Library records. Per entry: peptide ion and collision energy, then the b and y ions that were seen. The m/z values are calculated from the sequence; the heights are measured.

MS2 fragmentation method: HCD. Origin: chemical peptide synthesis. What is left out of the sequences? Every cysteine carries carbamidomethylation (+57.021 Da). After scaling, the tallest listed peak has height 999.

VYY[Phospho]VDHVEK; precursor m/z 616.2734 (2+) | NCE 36
1. 147.113 = 420 y1
2. 263.139 = 380 b2
3. 276.155 = 280 y2
4. 375.224 = 250 y3
5. 429.165 = 80 b6++
6. 485.208 = 110 y7++
7. 506.169 = 470 b3
8. 512.283 = 769 y4
9. 566.739 = 509 y8++
10. 605.237 = 30 b4
11. 627.310 = 440 y5
12. 720.264 = 90 b5
13. 726.378 = 529 y6
14. 857.323 = 490 b6
15. 956.391 = 30 b7
16. 969.408 = 999 y7
17. 1085.434 = 30 b8
18. 1132.471 = 380 y8

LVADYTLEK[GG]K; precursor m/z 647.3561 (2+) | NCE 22
1. 147.113 = 50 y1
2. 213.160 = 450 b2
3. 284.197 = 110 b3
4. 389.251 = 80 y2
5. 399.224 = 100 b4
6. 448.248 = 30 y6++
7. 518.293 = 110 y3
8. 541.280 = 330 y8++
9. 562.287 = 70 b5
10. 590.814 = 120 y9++
11. 631.377 = 120 y4
12. 663.335 = 40 b6
13. 732.425 = 240 y5
14. 776.419 = 20 b7
15. 895.488 = 180 y6
16. 905.461 = 30 b8
17. 1010.515 = 270 y7
18. 1081.552 = 999 y8
19. 1147.599 = 50 b9
20. 1180.621 = 40 y9

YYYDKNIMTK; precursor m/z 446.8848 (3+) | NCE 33
1. 147.113 = 999 y1
2. 248.160 = 702 y2
3. 327.134 = 162 b2
4. 367.715 = 108 y6++
5. 379.201 = 459 y3
6. 425.229 = 216 y7++
7. 492.285 = 270 y4
8. 506.760 = 405 y8++
9. 588.292 = 162 y9++
10. 606.328 = 486 y5
11. 734.423 = 405 y6
12. 847.362 = 81 b6
13. 849.450 = 486 y7
14. 1012.513 = 135 y8

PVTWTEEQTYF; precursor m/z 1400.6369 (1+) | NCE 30
1. 197.128 = 300 b2
2. 298.176 = 999 b3
3. 484.255 = 390 b4
4. 585.303 = 410 b5
5. 714.346 = 430 b6
6. 843.388 = 400 b7
7. 971.447 = 220 b8
8. 1072.495 = 210 b9

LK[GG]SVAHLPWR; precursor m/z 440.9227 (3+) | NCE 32
1. 175.119 = 190 y1
2. 229.629 = 70 y3++
3. 354.701 = 80 y5++
4. 356.229 = 30 b2
5. 361.198 = 50 y2
6. 375.716 = 110 b6++
7. 390.219 = 50 y6++
8. 439.753 = 20 y7++
9. 443.261 = 30 b3
10. 458.251 = 999 y3
11. 483.269 = 150 y8++
12. 542.330 = 10 b4
13. 571.335 = 300 y4
14. 604.338 = 50 y9++
15. 613.367 = 190 b5
16. 708.394 = 110 y5
17. 779.431 = 140 y6
18. 878.500 = 40 y7
19. 965.532 = 70 y8

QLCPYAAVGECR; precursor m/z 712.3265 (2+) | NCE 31
1. 175.119 = 30 y1
2. 242.150 = 150 b2
3. 335.150 = 90 y2
4. 402.181 = 190 b3
5. 464.192 = 20 y3
6. 511.740 = 100 y9++
7. 521.214 = 210 y4
8. 591.755 = 100 y10++
9. 620.282 = 160 y5
10. 662.297 = 10 b5
11. 691.319 = 260 y6
12. 762.356 = 250 y7
13. 925.420 = 110 y8
14. 1022.472 = 999 y9
15. 1182.503 = 340 y10
16. 1295.587 = 10 y11

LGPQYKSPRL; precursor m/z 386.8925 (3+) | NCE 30
1. 132.102 = 130 y1
2. 171.113 = 160 b2
3. 236.648 = 10 y4++
4. 288.203 = 110 y2
5. 385.256 = 200 y3
6. 446.256 = 80 y7++
7. 472.288 = 480 y4
8. 494.782 = 470 y8++
9. 514.288 = 80 b9++
10. 523.293 = 999 y9++
11. 600.383 = 360 y5
12. 763.446 = 589 y6
13. 891.505 = 200 y7

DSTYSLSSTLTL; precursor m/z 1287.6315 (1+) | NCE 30
1. 203.066 = 98 b2
2. 233.150 = 246 y2
3. 304.114 = 475 b3
4. 467.177 = 442 b4
5. 554.209 = 819 b5
6. 667.293 = 672 b6
7. 754.325 = 999 b7

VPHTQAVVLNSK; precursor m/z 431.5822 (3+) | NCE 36
1. 147.113 = 270 y1
2. 197.128 = 40 b2
3. 234.145 = 869 y2
4. 280.674 = 20 y5++
5. 282.150 = 110 b5++
6. 317.669 = 40 b6++
7. 334.187 = 160 b3
8. 348.188 = 999 y3
9. 435.235 = 80 b4
10. 461.272 = 979 y4
11. 548.809 = 80 y10++
12. 560.340 = 989 y5
13. 563.294 = 270 b5
14. 597.336 = 20 y11++
15. 634.331 = 709 b6
16. 659.409 = 150 y6
17. 730.446 = 80 y7
18. 733.399 = 160 b7
19. 832.468 = 10 b8
20. 858.504 = 30 y8
21. 959.552 = 80 y9

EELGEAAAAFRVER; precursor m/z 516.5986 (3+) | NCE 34
1. 175.119 = 120 y1
2. 259.092 = 120 b2
3. 389.222 = 40 y6++
4. 403.230 = 10 y3
5. 424.741 = 70 y7++
6. 460.259 = 130 y8++
7. 495.778 = 500 y9++
8. 560.299 = 180 y10++
9. 588.810 = 999 y11++
10. 645.352 = 440 y12++
11. 709.873 = 30 y13++